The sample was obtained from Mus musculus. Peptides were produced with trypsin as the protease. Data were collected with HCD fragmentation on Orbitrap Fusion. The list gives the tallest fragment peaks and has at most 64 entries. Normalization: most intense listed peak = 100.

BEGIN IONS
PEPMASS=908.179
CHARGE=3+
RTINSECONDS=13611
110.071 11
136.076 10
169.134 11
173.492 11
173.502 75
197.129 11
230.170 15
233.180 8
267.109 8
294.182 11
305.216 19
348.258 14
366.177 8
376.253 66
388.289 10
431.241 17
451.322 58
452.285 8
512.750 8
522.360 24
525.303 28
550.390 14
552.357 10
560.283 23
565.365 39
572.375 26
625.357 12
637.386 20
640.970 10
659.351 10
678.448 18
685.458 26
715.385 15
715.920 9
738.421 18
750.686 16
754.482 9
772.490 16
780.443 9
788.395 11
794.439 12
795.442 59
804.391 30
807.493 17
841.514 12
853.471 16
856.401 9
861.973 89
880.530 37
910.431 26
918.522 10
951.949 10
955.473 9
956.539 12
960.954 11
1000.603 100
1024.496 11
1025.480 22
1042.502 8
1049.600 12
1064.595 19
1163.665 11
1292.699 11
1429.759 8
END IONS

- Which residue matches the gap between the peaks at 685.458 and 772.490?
  The separation is 87.032, consistent with serine (S) at residue mass 87.032.

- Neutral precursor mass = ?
  The m/z less the proton mass (1.00728), all multiplied by 3, is 2721.515 Da.

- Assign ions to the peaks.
  y1 +K[+304.2071] = 451.32 | y2 +A = 522.36 | y3 +D = 637.39 | y5 +GI = 807.49 | y7 +EQ = 1064.60 | y8 +V = 1163.67 | y9 +E = 1292.70 | y10 +H = 1429.76 | y10^2 = 715.39 | y13^2 +PPV = 861.97 | b1 +[+304.2071]-A = 376.25 | b3 +PV = 572.38 | b4 +L = 685.46 | b5 +S = 772.49 | b7 +ID = 1000.60 | b11^2 = 715.92 | b12^2 +E = 780.44 | y6-17 = 918.52 | b5-18 = 754.48 | a1 = 348.26 | int. PV-28 = 169.13 | int. PV = 197.13 | int. HE = 267.11 | int. PPV = 294.18 | int. VHE = 366.18 | int. PPVH = 431.24 | int. PPVHE = 560.28 | int. PVLSID = 625.36 | int. PPVHEV = 659.35 | immonium H = 110.07 | whole tag = 305.22

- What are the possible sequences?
  [+304.2071]-APVLSIDPPVHEVEQGIDAK[+304.2071] [confident, 99%]

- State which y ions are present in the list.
  y1, y2, y3, y5, y7, y8, y9, y10 and y13.

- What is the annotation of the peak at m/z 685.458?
  The ion at m/z 685.458 is b4, corresponding to the first 4 residues (APVL), charge 1+.